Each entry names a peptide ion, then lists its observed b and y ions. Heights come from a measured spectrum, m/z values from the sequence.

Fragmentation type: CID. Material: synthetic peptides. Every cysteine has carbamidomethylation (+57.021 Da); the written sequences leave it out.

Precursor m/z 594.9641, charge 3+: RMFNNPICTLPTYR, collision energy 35
-----
175.119;3 "y1"
220.119;1 "y3++"
268.645;5 "y4++"
288.149;5 "b2"
325.187;1 "y5++"
332.155;4 "b5++"
338.182;1 "y2"
375.711;3 "y6++"
380.682;23 "b6++"
435.217;1 "b3"
437.224;40 "b7++"
439.230;3 "y3"
455.726;19 "y7++"
512.268;1 "y8++"
517.239;15 "b8++"
536.283;99 "y4"
549.260;1 "b4"
560.795;8 "y9++"
567.763;21 "b9++"
624.305;100 "b10++"
649.367;8 "y5"
663.303;16 "b5"
723.355;2 "b12++"
748.372;2 "y12++"
750.414;12 "y6"
760.356;1 "b6"
804.887;10 "b13++"
813.892;6 "y13++"
873.440;8 "b7"
910.445;44 "y7"
1023.529;1 "y8"
1033.471;1 "b8"
1120.582;1 "y9"
1134.518;1 "b9"
1247.602;1 "b10"
-----

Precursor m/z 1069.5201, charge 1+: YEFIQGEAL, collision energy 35
-----
332.182;1 "y3"
389.203;4 "y4"
440.182;16 "b3"
517.262;29 "y5"
553.266;11 "b4"
630.346;11 "y6"
681.324;36 "b5"
738.346;11 "b6"
777.414;17 "y7"
867.388;81 "b7"
906.457;1 "y8"
938.425;100 "b8"
-----

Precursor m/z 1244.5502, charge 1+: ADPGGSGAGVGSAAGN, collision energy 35
-----
476.210;1 "y6"
485.199;1 "b6"
575.278;1 "y7"
613.258;1 "b8"
632.300;5 "y8"
670.279;2 "b9"
703.337;2 "y9"
760.358;4 "y10"
769.348;26 "b10"
826.369;5 "b11"
847.390;2 "y11"
904.412;3 "y12"
913.401;6 "b12"
961.433;1 "y13"
984.438;20 "b13"
1055.475;33 "b14"
1058.486;100 "y14"
1112.497;9 "b15"
1173.513;1 "y15"
-----

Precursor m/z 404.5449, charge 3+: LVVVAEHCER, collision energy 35
-----
175.119;1 "y1"
213.160;12 "b2"
232.600;1 "y3++"
301.129;1 "y4++"
304.162;1 "y2"
312.228;1 "b3"
365.650;1 "y5++"
374.721;1 "b7++"
411.297;1 "b4"
450.703;6 "y7++"
464.192;1 "y3"
482.334;1 "b5"
500.237;100 "y8++"
549.772;4 "y9++"
601.251;1 "y4"
611.376;1 "b6"
730.294;1 "y5"
801.331;1 "y6"
-----

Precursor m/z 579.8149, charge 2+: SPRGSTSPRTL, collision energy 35
-----
233.150;14 "y2"
243.127;2 "b5++"
337.167;3 "b7++"
341.193;22 "b3"
381.211;5 "y7++"
389.251;3 "y3"
463.744;100 "b9++"
485.247;10 "b5"
486.303;26 "y4"
487.773;60 "y9++"
514.268;51 "b10++"
536.299;34 "y10++"
573.336;8 "y5"
586.294;3 "b6"
673.326;71 "b7"
674.383;19 "y6"
761.415;18 "y7"
770.379;9 "b8"
818.437;78 "y8"
974.538;3 "y9"
-----

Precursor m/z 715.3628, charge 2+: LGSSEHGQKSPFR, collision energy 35
-----
258.145;2 "b3"
306.143;2 "b6++"
322.187;2 "y2"
345.177;1 "b4"
381.716;2 "y6++"
410.227;5 "y7++"
419.240;41 "y3"
462.730;1 "b9++"
474.219;7 "b5"
478.757;41 "y8++"
506.246;69 "b10++"
506.272;69 "y4"
543.278;11 "y9++"
554.773;3 "b11++"
586.794;24 "y10++"
611.278;35 "b6"
628.307;3 "b12++"
630.310;34 "y11++"
634.367;31 "y5"
658.821;30 "y12++"
668.300;11 "b7"
762.426;22 "y6"
796.358;29 "b8"
819.447;100 "y7"
924.453;41 "b9"
956.506;63 "y8"
1011.485;8 "b10"
1085.549;6 "y9"
1108.538;1 "b11"
1172.581;3 "y10"
1255.607;11 "b12"
1259.613;2 "y11"
1316.634;1 "y12"
-----

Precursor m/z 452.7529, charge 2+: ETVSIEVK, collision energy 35
-----
147.113;9 "y1"
231.098;34 "b2"
246.181;20 "y2"
288.174;24 "y5++"
330.166;100 "b3"
337.708;32 "y6++"
375.224;4 "y3"
388.232;13 "y7++"
488.308;36 "y4"
530.282;2 "b5"
575.340;76 "y5"
659.325;5 "b6"
674.408;35 "y6"
758.393;7 "b7"
775.456;5 "y7"
-----

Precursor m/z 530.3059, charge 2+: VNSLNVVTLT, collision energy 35
-----
214.119;3 "b2"
233.150;7 "y2"
301.151;1 "b3"
334.197;17 "y3"
414.235;7 "b4"
433.266;84 "y4"
528.278;1 "b5"
627.346;100 "b6"
646.377;4 "y6"
726.414;29 "b7"
759.461;1 "y7"
827.462;8 "b8"
846.493;1 "y8"
940.546;27 "b9"
960.536;1 "y9"
-----

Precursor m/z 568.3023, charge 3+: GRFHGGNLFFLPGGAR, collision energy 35
-----
175.119;1 "y1"
181.103;1 "b3++"
214.130;1 "b2"
229.130;7 "y5++"
246.156;1 "y2"
278.143;1 "b5++"
285.672;3 "y6++"
303.178;1 "y3"
306.654;1 "b6++"
359.206;2 "y7++"
360.199;4 "y4"
361.198;2 "b3"
363.675;8 "b7++"
420.217;30 "b8++"
432.740;3 "y8++"
457.252;71 "y5"
489.282;4 "y9++"
493.751;64 "b9++"
498.257;10 "b4"
546.303;8 "y10++"
555.279;2 "b5"
570.336;1 "y6"
603.325;5 "y12++"
612.300;2 "b6"
623.828;100 "b11++"
672.354;4 "b12++"
700.865;1 "b13++"
717.404;32 "y7"
726.343;3 "b7"
729.375;4 "b14++"
745.389;5 "y14++"
823.439;5 "y15++"
839.427;4 "b8"
864.473;12 "y8"
977.557;1 "y9"
986.495;2 "b9"
1091.600;1 "y10"
1133.564;1 "b10"
1148.621;1 "y11"
1205.643;1 "y12"
1246.648;2 "b11"
-----

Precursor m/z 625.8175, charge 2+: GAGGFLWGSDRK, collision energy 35
-----
186.087;1 "b3"
243.109;2 "b4"
303.214;22 "y2"
374.690;2 "y6++"
390.177;9 "b5"
418.241;4 "y3"
431.233;4 "y7++"
503.261;13 "b6"
504.767;8 "y8++"
505.273;10 "y4"
533.277;11 "y9++"
552.765;3 "b11++"
562.294;100 "y5"
597.307;6 "y11++"
689.341;14 "b7"
746.362;2 "b8"
748.374;75 "y6"
833.394;1 "b9"
861.458;35 "y7"
948.421;15 "b10"
1008.526;4 "y8"
1065.548;1 "y9"
1104.522;5 "b11"
1122.569;8 "y10"
1193.606;1 "y11"
-----

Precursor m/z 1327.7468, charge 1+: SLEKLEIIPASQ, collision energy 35
-----
402.198;1 "y4"
458.261;1 "b4"
515.282;1 "y5"
571.345;6 "b5"
628.366;1 "y6"
700.388;6 "b6"
757.409;1 "y7"
813.472;23 "b7"
870.493;1 "y8"
926.556;100 "b8"
998.588;2 "y9"
1023.608;3 "b9"
1094.646;7 "b10"
1127.631;1 "y10"
1181.678;26 "b11"
1240.715;1 "y11"
-----

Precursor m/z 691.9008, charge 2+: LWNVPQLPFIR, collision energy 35
-----
288.203;1 "y2"
300.171;9 "b2"
323.208;1 "y5++"
387.237;1 "y6++"
414.214;22 "b3"
435.763;3 "y7++"
485.298;20 "y8++"
513.282;43 "b4"
532.324;14 "y4"
542.319;1 "y9++"
610.335;1 "b5"
635.359;2 "y10++"
645.408;2 "y5"
738.393;1 "b6"
773.467;1 "y6"
851.477;9 "b7"
870.520;100 "y7"
948.530;1 "b8"
969.588;5 "y8"
1083.631;11 "y9"
1095.599;1 "b9"
1208.683;2 "b10"
1269.710;1 "y10"
-----

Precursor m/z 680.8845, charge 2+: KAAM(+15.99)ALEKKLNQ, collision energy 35
-----
200.139;2 "b2"
261.119;4 "y2"
271.176;2 "b3"
366.191;1 "b7++"
374.203;6 "y3"
380.222;8 "y6++"
418.212;2 "b4"
430.239;2 "b8++"
472.282;3 "y8++"
489.249;8 "b5"
494.286;11 "b9++"
502.298;23 "y4"
545.800;4 "y9++"
550.828;28 "b10++"
581.318;27 "y10++"
602.333;18 "b6"
607.850;100 "b11++"
616.837;45 "y11++"
630.393;46 "y5"
731.376;28 "b7"
759.436;16 "y6"
859.471;27 "b8"
872.520;13 "y7"
943.557;12 "y8"
987.566;23 "b9"
1090.593;8 "y9"
1100.650;19 "b10"
1161.630;4 "y10"
1214.693;4 "b11"
1232.667;5 "y11"
-----